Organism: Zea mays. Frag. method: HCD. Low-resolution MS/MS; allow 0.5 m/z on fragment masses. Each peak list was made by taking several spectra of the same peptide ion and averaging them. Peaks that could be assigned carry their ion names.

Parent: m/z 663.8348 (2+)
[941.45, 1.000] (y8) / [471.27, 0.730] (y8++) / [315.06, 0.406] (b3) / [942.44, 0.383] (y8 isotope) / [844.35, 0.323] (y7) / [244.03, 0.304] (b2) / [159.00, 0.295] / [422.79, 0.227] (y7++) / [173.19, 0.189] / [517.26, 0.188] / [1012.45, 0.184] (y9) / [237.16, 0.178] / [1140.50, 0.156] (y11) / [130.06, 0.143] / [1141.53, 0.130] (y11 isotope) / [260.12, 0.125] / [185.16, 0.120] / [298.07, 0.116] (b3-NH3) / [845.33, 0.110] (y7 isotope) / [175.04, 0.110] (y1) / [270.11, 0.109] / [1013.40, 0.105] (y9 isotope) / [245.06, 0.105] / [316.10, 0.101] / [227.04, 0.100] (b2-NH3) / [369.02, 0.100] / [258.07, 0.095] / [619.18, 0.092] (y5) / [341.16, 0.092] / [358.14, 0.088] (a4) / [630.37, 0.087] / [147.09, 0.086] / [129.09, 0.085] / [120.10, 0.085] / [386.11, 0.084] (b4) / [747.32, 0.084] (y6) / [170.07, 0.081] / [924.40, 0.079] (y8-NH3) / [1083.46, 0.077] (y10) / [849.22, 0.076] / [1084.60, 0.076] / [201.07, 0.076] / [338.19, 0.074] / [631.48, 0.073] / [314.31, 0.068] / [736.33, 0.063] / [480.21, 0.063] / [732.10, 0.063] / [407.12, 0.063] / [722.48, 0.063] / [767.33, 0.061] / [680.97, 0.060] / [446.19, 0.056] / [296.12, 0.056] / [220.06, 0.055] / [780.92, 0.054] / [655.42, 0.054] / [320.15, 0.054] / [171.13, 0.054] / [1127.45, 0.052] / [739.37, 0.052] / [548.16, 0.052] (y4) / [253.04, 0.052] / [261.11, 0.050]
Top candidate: WGAAPPQAMLER, probability 99%
Elemental formula: C59H91N17O16S | Calculated mass: 1325.6550 Da | Intensity explained: 57% | Order taken from the database: M9-E11